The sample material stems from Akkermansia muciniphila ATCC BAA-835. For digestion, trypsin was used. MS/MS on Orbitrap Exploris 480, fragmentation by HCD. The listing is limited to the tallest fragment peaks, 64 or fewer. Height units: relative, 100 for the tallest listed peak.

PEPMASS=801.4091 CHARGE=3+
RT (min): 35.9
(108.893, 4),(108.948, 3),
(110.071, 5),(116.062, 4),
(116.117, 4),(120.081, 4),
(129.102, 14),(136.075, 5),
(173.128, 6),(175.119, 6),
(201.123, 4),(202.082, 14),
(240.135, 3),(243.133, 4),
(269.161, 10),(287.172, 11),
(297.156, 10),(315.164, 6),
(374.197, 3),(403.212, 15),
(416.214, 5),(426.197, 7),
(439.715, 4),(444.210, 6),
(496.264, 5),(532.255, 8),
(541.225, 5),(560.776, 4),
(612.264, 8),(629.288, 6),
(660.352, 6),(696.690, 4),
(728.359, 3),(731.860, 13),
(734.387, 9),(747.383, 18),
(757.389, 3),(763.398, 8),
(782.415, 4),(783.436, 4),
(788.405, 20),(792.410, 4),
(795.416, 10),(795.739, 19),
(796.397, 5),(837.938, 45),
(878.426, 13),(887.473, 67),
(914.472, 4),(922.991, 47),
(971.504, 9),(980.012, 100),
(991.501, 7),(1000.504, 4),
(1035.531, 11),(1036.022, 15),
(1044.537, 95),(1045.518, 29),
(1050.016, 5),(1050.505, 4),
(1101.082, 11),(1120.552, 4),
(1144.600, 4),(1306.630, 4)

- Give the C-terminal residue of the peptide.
  Arginine, symbol R.

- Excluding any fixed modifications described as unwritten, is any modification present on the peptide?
  No.

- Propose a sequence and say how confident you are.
  GGSLENAVVIRGEELMSKEPMR 99%

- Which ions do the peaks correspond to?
  980.01  y17 2+
1044.54  y18 2+
887.47  y15 2+
922.99  y16 2+
837.94  y14 2+
788.41  y13 2+
795.74  parent-NH3 3+
747.38  y6
1036.02  y18-NH3 2+
403.21  y3
202.08  b3
878.43  y7
731.86  y12 2+
287.17  a4
1101.08  y19 2+
1035.53  y18-H2O 2+
297.16  b4-H2O
795.42  parent-H2O 3+
971.50  y17-NH3 2+
734.39  y19 3+
612.26  b7-NH3
763.40  y20 3+
532.26  y4
991.50  y8
426.20  b5-H2O
173.13  int SL-CO
175.12  y1
629.29  b7
660.35  y5
315.16  b4
444.21  b5
541.23  b6-NH3
416.21  a5
496.26  y8 2+
243.13  int LE
1144.60  y20 2+
201.12  int SL
1120.55  y9
439.72  y7 2+
560.78  y9 2+
914.47  y16-NH3 2+
1306.63  y11
1000.50  b19 2+
728.36  b8
374.20  y6 2+